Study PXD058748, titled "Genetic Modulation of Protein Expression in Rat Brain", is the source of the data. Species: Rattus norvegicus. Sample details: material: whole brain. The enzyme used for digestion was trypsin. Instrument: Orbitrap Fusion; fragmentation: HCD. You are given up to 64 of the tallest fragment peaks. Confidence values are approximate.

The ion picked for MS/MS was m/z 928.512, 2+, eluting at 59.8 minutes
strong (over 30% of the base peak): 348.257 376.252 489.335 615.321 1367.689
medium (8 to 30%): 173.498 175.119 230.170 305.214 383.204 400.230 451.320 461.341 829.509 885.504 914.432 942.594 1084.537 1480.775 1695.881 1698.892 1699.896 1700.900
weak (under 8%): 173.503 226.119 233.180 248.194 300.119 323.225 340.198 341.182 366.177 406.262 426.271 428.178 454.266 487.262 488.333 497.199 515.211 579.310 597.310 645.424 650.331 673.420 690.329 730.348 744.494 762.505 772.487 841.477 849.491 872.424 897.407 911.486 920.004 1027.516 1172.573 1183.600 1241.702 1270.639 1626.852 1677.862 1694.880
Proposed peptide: (+304.21)-ALPSVGLPSDQSPQR [0.99]
Mods: a TMTpro tag on the N-terminus; Chemical formula: C74[13C]7H135N21[15N]2O26; Calculated monoisotopic mass: 1855.0124 Da; Backbone bonds with an ion: 12 of 14; Organism: Rattus norvegicus; Residues the ladder does not order: P8-S9, P13-Q14
Matched peaks:
175.119: y1
400.230: y3
487.262: y4
615.321: y5
730.348: y6
914.432: y8
1027.516: y9
1084.537: y10
1183.600: y11
1270.639: y12
1367.689: y13
1480.775: y14
376.252: b1
489.335: b2
673.420: b4
772.487: b5
829.509: b6
942.594: b7
1241.702: b10
383.204: y3-NH3
597.310: y5-H2O
897.407: y8-NH3
348.257: a1
461.341: a2
645.424: a4
744.494: a5
920.004: precursor-NH3 2+
226.119: PQ internal
300.119: PSD internal
341.182: PSVG internal
428.178: PSDQ internal
454.266: PSVGL internal
515.211: PSDQS internal
305.214: cleaved tag